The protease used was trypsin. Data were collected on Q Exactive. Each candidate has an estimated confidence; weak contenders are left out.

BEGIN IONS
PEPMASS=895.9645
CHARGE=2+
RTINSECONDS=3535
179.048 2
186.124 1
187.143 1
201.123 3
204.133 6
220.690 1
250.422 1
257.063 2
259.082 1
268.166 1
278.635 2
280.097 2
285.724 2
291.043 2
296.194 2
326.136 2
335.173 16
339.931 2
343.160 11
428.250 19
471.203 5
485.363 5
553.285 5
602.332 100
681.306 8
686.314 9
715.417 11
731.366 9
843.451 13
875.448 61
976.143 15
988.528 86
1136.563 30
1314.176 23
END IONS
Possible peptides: {"VTINDLM[Oxidation]LC[Carbamidomethyl]LPAVMGK": "firm"}
Elemental formula: C77H135N19O23S3 | Calculated mass: 1789.9140 Da | Precursor error: +0.2 ppm | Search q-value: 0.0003 | Precursor neutral mass: 1789.914 Da | Stretches of unproven order: V1-T2, I3-N4, D5-M7, P11-V13, G15-K16
Fragment ions: 602.332 y6 | 988.528 y9 | 875.448 y8 | 428.250 b4 | 335.173 y3 | 343.160 int(IND) | 715.417 y7 | 204.133 y2 | 201.123 b2 | 296.194 b3-H2O | 268.166 int(PAV) | 186.124 y2-H2O